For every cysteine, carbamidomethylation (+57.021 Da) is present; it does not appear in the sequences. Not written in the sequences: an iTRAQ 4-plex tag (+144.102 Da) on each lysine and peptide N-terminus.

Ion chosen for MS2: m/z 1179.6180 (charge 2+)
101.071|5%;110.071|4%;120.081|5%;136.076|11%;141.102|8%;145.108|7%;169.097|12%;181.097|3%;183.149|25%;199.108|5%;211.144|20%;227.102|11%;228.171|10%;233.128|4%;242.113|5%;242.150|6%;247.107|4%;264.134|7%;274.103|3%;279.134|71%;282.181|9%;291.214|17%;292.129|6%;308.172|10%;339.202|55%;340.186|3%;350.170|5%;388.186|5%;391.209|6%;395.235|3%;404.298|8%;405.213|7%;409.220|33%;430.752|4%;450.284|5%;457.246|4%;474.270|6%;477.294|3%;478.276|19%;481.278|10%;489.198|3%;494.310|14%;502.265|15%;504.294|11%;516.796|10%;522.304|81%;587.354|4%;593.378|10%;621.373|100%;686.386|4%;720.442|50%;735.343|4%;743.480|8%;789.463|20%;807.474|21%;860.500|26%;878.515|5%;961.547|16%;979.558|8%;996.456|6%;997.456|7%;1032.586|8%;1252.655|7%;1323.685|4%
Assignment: YTIVVSATASDAAPLQYLAPY
Conf.: 0.99
Mods: only the fixed ones
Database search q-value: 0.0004
Source protein: ATP synthase F(1) complex subunit alpha, mitochondrial (Atp5f1a, Q03265)
Residues: 271-291
Specificity: one end was not made by the enzyme
Residues the ladder does not order: A9-D11, A13-L18, P20-Y21
Fragment ions:
101.071  imm Q
136.076  imm Y
141.102  internal AP-28
145.108  tag ion
169.097  internal AP
183.149  internal PL-28
211.144  internal PL
242.150  internal LQ
264.134  internal QY-28
274.103  internal ASD
279.134  y2
282.181  internal APL
292.129  internal QY
308.172  b1
339.202  internal PLQ
350.170  y3
391.209  b2-18
405.213  internal LQY
409.220  b2
494.310  a3
502.265  internal PLQY
504.294  b3-18
522.304  b3
593.378  a4
621.373  b4
686.386  internal PLQYLA
720.442  b5
789.463  b6-18
807.474  b6
860.500  b7-18
878.515  b7
961.547  b8-18
979.558  b8
1032.586  b9-18
1252.655  b11
1323.685  b12

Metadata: Origin (species): Mus musculus. Recorded for this sample: material: sperm; itraq mix: Cmtm4 knockout and wild type. Proteolysis: trypsin. Analysis was carried out on Q Exactive.